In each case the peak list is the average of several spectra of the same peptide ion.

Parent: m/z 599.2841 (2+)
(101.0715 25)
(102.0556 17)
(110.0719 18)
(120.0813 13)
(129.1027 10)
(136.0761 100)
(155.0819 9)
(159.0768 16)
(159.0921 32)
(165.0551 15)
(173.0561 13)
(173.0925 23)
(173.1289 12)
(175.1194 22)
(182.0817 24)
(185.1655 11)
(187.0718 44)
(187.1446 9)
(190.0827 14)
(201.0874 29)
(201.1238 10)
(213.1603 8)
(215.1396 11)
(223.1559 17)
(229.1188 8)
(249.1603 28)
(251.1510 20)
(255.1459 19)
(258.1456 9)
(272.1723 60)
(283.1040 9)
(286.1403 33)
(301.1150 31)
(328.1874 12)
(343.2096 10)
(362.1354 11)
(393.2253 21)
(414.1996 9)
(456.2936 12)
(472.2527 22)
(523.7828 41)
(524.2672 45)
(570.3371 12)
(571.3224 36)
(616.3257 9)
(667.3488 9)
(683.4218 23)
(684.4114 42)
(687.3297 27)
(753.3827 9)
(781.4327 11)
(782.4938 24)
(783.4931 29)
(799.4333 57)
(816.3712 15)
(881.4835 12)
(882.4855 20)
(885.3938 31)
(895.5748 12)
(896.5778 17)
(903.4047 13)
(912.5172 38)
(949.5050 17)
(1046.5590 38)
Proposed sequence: HIAAMYESIY
Posterior probability: 0.99
Runners-up: none found
PTMs: none; Explained intensity: 25%
Annotation:
ion	m/z
immonium Y	136.08
b5	524.27
b8-H2O	885.39
b6	687.33
y1	182.08
b4	393.23
b2	251.15
immonium H	110.07
immonium E	102.06
a2	223.16
b7	816.37
b8	903.40

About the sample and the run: Taxon: Escherichia coli. Fragment ions were generated by HCD.